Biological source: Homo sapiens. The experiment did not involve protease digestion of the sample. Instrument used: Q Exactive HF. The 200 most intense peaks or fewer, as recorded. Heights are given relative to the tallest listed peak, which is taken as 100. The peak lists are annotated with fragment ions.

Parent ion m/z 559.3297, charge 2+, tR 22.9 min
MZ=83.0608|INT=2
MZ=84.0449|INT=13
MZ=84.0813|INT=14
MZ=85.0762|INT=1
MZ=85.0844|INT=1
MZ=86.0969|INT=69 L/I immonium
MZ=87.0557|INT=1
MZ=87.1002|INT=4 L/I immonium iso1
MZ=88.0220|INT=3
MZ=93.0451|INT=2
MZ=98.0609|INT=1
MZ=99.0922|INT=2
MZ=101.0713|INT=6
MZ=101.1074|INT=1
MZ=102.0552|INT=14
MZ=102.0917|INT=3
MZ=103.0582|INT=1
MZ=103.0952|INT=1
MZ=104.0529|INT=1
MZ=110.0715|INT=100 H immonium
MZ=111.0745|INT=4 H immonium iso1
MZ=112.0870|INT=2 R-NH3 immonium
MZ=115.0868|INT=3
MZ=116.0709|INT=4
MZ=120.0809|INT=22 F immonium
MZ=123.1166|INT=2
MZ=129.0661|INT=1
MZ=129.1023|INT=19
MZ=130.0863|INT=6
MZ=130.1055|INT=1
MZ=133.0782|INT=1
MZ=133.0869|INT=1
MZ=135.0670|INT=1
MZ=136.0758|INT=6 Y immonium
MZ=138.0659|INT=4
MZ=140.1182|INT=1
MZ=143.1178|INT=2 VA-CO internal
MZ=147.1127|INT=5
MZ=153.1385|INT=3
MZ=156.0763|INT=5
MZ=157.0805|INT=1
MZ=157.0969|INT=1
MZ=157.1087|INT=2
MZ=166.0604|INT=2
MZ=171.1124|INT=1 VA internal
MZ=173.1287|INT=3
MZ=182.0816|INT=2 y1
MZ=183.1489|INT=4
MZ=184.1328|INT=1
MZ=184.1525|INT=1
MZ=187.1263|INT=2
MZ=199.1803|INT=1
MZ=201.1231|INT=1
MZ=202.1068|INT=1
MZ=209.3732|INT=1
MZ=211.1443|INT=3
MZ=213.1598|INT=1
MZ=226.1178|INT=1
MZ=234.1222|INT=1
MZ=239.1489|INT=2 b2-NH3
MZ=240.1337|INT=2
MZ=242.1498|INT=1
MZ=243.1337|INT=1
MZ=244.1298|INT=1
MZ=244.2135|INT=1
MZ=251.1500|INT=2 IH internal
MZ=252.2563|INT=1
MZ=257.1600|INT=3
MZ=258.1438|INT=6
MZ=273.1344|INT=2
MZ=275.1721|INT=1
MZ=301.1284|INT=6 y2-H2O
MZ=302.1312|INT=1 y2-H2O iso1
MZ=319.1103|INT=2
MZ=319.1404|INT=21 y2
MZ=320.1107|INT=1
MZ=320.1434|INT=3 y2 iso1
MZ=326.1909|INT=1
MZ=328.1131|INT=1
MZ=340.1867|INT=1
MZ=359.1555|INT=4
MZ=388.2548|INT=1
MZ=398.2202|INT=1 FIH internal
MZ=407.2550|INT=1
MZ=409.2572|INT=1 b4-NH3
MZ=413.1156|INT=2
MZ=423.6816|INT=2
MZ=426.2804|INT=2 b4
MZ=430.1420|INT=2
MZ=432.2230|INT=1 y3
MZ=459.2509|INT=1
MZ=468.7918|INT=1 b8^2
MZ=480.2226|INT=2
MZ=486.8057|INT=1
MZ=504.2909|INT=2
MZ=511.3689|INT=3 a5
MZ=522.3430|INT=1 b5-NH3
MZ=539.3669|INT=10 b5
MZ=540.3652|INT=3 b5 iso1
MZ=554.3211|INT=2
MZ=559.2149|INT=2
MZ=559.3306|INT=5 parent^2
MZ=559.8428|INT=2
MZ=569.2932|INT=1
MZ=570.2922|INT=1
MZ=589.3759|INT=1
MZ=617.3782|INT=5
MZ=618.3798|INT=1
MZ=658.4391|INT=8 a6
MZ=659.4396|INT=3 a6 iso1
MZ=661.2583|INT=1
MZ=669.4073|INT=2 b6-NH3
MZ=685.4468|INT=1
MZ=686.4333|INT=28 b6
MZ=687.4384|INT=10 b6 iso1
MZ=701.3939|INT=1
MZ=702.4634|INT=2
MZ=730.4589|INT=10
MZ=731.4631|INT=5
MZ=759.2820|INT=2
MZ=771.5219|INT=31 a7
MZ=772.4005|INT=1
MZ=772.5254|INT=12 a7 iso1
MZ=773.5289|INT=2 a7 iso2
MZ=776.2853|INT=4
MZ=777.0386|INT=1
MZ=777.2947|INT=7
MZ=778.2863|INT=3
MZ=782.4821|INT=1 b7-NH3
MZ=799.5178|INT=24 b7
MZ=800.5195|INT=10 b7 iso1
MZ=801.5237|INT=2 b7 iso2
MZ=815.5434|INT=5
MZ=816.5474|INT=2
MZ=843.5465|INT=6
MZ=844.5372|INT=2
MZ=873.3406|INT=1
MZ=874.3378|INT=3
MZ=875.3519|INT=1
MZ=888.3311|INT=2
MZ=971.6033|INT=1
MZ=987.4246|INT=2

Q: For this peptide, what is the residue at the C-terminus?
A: That is tyrosine (Y).

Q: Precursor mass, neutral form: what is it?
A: Neutral mass: 1116.645 Da; formula: (m/z − 1.00728) × 2.

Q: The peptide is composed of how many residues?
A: 9 residues long.

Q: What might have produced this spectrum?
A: RVVAIFIHY (confidence 98%)

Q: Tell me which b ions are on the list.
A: b4, b5, b6, b7 and b8.